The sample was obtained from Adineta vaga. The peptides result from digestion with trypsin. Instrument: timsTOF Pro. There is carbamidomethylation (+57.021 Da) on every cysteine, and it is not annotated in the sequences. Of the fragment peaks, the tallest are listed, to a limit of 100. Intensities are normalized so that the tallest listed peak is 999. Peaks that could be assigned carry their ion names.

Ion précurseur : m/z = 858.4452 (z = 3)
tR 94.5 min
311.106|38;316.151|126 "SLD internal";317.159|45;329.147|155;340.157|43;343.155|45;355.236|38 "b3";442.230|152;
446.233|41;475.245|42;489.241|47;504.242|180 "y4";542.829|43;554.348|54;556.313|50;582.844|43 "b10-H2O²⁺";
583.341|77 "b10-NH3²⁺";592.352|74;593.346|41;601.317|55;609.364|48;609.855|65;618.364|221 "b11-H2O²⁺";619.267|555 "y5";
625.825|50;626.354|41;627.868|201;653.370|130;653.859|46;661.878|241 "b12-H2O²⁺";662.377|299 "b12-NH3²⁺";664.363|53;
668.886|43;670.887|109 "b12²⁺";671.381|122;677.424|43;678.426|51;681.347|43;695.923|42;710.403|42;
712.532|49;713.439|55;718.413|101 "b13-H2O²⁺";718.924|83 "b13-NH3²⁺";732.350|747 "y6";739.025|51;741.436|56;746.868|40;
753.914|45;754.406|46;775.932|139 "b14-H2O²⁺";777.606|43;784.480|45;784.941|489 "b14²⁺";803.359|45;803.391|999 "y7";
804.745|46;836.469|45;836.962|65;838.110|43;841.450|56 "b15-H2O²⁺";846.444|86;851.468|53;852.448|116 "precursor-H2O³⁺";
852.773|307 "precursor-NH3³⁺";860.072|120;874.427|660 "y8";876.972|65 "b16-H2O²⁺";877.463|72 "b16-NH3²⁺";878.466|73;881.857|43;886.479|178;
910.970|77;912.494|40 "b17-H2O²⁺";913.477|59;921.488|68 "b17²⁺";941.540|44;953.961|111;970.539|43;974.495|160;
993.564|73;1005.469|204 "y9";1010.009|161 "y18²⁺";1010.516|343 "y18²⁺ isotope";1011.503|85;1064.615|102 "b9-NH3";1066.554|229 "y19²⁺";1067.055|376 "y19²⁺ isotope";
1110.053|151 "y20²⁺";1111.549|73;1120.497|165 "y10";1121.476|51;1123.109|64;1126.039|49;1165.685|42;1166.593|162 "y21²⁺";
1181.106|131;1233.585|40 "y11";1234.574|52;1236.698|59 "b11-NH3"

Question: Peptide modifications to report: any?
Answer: No, there is none to report.

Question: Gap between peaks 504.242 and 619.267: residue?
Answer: Difference 115.025, in line with aspartate (D) (residue mass 115.027).

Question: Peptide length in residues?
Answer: 23 residues long.

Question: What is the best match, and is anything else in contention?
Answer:
  QIISLIHLYTASLDMAALDEAER [0.99]

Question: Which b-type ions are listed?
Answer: b3, b12, b14 and b17.

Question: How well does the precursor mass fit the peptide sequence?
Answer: Theoretical m/z 858.4475; mass error -2.7 ppm.